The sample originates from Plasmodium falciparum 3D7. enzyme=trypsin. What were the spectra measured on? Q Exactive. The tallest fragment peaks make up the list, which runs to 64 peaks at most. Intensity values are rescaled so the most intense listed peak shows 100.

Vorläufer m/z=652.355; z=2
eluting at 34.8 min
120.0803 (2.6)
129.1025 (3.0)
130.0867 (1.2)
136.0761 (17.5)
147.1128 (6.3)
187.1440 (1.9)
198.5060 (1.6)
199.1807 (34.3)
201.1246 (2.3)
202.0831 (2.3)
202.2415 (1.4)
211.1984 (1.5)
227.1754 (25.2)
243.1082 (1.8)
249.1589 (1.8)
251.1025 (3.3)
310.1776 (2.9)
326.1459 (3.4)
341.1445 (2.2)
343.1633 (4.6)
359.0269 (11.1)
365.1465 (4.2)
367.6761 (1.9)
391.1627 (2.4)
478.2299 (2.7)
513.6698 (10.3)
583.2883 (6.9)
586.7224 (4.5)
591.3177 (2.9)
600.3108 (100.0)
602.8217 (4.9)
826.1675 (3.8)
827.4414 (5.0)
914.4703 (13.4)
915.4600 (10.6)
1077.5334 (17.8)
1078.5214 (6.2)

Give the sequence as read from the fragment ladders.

Precursor (2+) at m/z 652.355: neutral mass 1302.695 Da.

With water plus a proton (19.018) as the starting point, the y ladder from the C-terminus reads:
y1 147.1128: +128.0950 = K
y 600.3108: +453.1980 = a gap that this step does not resolve
y 827.4414: +227.1306 = maybe A + R, or L/I + N, or Q + V; order not shown
y 914.4703: +87.0289 = S
y 1077.5334: +163.0631 = Y
Difference between MH+ and the last y ion: 226.17 = possibly L/I + L/I

b series (read from the N-terminus; start 1.007, a proton):
b2 227.1754: +226.1681 = possibly L/I + L/I
b 591.3177: +364.1423 = a gap that this step does not resolve

Across the two ladders, b 591.3177 to the complement of y 827.4414: 114.05 = N
Across the two ladders, b 591.3177 to the complement of y 600.3108: 113.08 = L/I

That gives [226.1681 Da]YSNL[453.1980 Da]K; these steps do not settle the rest. L stands for leucine or isoleucine, which have the same mass.

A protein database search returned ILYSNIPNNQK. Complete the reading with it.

IL accounts for the 226.1681 gap (calc. 226.168).
PNNQ accounts for the 453.1980 gap (calc. 453.197).
Its calculated mass is 1302.693 Da, and the precursor gives 1302.695.

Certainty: firm, 99%
Ion assignments:
y1 147.1128
y5 600.3108
y7 827.4414
y8 914.4703
y9 1077.5334
b2 227.1754
b5 591.3177
y1-18 129.1025
y1-17 130.0867
y5-17 583.2883
a2 199.1807
int(SN) 202.0831
int(NQ) 243.1082
int(YS) 251.1025
int(PNN) 326.1459
int(YSN) 365.1465
int(LYSN) 478.2299
imm. Y 136.0761